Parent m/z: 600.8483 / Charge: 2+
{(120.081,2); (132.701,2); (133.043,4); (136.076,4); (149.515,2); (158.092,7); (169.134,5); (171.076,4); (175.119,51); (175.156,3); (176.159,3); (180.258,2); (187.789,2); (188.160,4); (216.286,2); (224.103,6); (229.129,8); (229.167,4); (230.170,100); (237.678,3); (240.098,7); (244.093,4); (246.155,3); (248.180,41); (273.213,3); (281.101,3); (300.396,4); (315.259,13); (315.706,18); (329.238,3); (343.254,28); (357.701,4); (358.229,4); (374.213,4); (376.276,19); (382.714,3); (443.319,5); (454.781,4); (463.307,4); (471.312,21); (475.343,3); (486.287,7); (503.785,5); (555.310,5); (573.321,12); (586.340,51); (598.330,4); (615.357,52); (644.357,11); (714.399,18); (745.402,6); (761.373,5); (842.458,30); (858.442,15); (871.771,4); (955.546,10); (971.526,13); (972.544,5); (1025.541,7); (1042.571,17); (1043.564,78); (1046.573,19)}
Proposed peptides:
1) [TMT6plex]-LQDQQLAR: confident
Calculated mass: 1199.6825 Da
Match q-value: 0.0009
Protein match: Protein FAM167A (FAM167A, Q96KS9)
Species: Homo sapiens
Order not shown by the fragments: none
Fragment matches:
y1-NH3: 158.092
y1: 175.119
y2-NH3: 229.129
tag ion: 230.170
internal QD: 244.093
y2: 246.155
a1: 315.259
b1: 343.254
a2: 443.319
b2: 471.312
b3: 586.340
y5-NH3: 598.330
y5: 615.357
b4: 714.399
b5: 842.458
y7: 858.442
b6: 955.546

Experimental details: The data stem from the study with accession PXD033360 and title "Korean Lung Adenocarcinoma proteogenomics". Organism(s): Homo sapiens. Protease used: trypsin. The instrument in this experiment was Q Exactive; ions were fragmented by HCD.